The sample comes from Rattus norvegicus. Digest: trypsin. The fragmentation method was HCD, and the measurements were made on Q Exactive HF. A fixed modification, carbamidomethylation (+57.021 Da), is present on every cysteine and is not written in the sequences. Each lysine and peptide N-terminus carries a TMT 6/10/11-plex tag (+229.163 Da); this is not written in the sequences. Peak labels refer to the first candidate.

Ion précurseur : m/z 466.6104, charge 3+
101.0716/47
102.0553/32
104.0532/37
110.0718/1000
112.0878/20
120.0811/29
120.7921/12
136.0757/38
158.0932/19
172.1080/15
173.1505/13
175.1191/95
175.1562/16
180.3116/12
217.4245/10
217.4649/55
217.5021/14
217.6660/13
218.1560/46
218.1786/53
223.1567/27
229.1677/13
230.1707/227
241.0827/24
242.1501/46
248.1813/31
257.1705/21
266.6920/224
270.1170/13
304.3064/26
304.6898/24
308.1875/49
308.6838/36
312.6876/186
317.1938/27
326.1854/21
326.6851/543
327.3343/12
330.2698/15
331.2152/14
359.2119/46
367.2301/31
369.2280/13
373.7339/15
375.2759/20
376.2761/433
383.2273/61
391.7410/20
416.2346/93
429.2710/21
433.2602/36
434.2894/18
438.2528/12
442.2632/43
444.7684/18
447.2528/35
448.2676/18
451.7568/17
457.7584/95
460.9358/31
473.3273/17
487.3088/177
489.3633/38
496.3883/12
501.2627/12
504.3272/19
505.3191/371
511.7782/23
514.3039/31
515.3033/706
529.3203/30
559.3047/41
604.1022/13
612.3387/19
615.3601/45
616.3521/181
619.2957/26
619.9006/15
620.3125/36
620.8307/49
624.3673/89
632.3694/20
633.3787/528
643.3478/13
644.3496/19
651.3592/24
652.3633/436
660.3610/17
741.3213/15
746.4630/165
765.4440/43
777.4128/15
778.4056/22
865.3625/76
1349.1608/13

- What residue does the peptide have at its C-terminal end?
  That is lysine (K).

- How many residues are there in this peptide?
  The peptide has 8 residues.

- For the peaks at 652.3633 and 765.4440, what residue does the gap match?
  The peaks are 113.0807 apart, matching leucine or isoleucine (L/I) with residue mass 113.0841.

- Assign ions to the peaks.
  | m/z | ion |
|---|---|
| 376.28 | y1+ +K |
| 505.32 | y2+ +E |
| 633.38 | y3+ +Q |
| 317.19 | y3++ |
| 746.46 | y4+ +I |
| 373.73 | y4++ |
| 442.26 | y5++ +H |
| 359.21 | b1+ +E |
| 416.23 | b2+ +G |
| 515.30 | b3+ +V |
| 652.36 | b4+ +H |
| 326.69 | b4++ |
| 765.44 | b5+ +I |
| 383.23 | b5++ |
| 447.25 | b6++ +Q |
| 511.78 | b7++ +E |
| 616.35 | y3-NH3+ |
| 308.19 | y3-H2O++ |
| 433.26 | y5-H2O++ |
| 438.25 | b6-H2O++ |
| 331.22 | a1+ |
| 487.31 | a3+ |
| 624.37 | a4+ |
| 460.94 | precursor-NH3+++ |
| 242.15 | int IQ |
| 101.07 | immonium Q |
| 102.06 | immonium E |
| 110.07 | immonium H |
| 230.17 | whole tag |

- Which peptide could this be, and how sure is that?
  EGVHIQEK (very high)

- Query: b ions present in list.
  b1, b2, b3, b4, b5, b6 and b7.

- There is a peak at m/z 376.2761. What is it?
  The peak at m/z 376.2761 comes from y1+, that is, the last residue (K), charge 1+.

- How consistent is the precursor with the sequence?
  The theoretical m/z is 466.6099, which gives an error of +1.0 ppm.